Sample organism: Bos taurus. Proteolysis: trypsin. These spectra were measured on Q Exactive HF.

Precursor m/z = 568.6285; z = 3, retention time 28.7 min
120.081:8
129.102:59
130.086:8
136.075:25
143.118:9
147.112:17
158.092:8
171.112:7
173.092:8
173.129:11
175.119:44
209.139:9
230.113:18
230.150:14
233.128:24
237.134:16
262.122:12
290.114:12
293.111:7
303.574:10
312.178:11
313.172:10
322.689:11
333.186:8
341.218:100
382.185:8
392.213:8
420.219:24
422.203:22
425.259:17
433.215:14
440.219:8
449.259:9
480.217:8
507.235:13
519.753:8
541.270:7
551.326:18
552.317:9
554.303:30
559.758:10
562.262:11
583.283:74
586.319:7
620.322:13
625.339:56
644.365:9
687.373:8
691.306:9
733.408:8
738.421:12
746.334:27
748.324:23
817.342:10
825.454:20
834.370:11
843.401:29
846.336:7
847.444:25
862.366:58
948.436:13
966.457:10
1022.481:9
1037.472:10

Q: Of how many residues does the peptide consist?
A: 14 residues long.

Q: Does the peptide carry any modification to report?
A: None to report.

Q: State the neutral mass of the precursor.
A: Evaluating 3 × (m/z − 1.00728) gives 1702.864 Da.

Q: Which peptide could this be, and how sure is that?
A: TKTQYEQSLAELHR, probability 99%

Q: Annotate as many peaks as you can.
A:
136.075 → imm(Y)
158.092 → y1-NH3
175.119 → y1
230.150 → b2
312.178 → y2
313.172 → y5(2+)
425.259 → y3
440.219 → b7(2+)
554.303 → y4
625.339 → y5
738.421 → y6
825.454 → y7
948.436 → b8-H2O
966.457 → b8
Probably co-isolated: RFEEEGNPYYSSAR (3+, m/z 568.92): y3 333.186, y4 420.219, b3 433.215, b4 562.262, y5 583.283, b5 691.306, b6 748.324, y7 843.401, b7 862.366